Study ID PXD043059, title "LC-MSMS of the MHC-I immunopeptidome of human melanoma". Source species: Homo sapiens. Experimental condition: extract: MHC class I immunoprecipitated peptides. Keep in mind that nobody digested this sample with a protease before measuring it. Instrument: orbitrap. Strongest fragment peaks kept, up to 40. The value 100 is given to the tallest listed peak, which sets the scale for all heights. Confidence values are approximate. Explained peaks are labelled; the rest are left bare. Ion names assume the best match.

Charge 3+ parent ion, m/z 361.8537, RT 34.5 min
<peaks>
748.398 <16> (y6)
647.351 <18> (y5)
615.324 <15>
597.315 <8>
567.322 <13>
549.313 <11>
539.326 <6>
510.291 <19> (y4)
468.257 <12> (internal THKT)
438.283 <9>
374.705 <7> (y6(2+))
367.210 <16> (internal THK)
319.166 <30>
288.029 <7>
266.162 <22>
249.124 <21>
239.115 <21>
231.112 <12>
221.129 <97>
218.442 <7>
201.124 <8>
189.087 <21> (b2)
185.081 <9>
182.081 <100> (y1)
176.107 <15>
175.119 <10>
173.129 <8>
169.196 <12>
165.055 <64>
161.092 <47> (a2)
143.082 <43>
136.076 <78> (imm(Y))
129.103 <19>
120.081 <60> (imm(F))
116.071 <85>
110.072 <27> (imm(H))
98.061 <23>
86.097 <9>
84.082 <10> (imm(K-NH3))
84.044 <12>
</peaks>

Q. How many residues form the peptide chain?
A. The peptide has 9 residues.

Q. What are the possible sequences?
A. STFTHKTVY [very high, 99%]

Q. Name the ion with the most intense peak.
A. Peak at m/z 182.081, assigned y1: the last residue (Y), charge 1+.

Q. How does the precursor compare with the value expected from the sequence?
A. We calculate m/z 361.8538, so the error is -0.4 ppm.